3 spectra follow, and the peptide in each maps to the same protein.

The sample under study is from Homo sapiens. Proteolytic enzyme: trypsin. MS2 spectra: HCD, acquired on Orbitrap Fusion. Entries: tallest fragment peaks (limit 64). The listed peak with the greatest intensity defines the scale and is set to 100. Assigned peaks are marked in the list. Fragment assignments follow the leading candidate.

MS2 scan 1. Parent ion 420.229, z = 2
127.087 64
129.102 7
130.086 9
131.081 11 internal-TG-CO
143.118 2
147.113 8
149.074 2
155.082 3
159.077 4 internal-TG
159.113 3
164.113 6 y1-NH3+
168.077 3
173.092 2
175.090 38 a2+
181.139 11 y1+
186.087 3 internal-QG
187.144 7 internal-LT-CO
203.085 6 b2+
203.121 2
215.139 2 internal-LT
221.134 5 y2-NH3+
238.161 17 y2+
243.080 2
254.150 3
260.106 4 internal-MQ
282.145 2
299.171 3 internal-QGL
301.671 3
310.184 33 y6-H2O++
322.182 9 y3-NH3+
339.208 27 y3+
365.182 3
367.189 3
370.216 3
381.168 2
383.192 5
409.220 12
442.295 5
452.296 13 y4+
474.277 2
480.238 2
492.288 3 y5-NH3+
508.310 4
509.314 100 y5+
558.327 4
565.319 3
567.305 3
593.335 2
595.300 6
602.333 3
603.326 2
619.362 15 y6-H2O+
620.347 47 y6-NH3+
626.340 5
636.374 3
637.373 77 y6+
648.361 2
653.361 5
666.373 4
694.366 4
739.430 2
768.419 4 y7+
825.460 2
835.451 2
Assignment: AMQGLTGR(+6.02) 0.99

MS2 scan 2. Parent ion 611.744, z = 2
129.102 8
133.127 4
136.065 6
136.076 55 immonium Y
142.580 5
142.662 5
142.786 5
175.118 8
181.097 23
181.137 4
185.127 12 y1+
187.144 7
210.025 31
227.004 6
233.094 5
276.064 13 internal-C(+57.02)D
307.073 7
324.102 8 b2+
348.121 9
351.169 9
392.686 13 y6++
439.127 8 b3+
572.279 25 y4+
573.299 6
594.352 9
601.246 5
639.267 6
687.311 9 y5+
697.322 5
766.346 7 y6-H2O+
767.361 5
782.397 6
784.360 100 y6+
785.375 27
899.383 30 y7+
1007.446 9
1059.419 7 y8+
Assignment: YC(+57.02)DPDSYHR(+10.01) 0.99

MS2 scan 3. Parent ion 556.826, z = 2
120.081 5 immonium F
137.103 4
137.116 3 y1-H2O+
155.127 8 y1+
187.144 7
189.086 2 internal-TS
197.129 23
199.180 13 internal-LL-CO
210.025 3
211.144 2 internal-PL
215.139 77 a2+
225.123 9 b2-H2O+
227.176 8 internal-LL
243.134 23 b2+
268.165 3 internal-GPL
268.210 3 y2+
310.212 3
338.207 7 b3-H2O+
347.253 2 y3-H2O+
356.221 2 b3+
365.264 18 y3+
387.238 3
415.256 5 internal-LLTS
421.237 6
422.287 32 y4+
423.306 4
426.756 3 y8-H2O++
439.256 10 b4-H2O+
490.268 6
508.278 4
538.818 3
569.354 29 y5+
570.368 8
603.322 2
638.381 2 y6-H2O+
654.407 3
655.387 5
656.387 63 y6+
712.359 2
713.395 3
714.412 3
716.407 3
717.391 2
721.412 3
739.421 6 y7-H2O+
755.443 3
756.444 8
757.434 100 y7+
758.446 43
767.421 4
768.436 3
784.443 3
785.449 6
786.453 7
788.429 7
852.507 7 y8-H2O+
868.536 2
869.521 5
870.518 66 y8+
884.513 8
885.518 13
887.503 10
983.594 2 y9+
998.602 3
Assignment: ELLTSFGPLK(+8.01) 0.99

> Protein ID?
Splicing factor U2AF 65 kDa subunit (U2AF2, P26368).

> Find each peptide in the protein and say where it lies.
ELLTSFGPLK (277-286), AMQGLTGR (445-452), YCDPDSYHR (463-471).

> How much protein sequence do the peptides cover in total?
That is 27 of 475 residues, so 6%.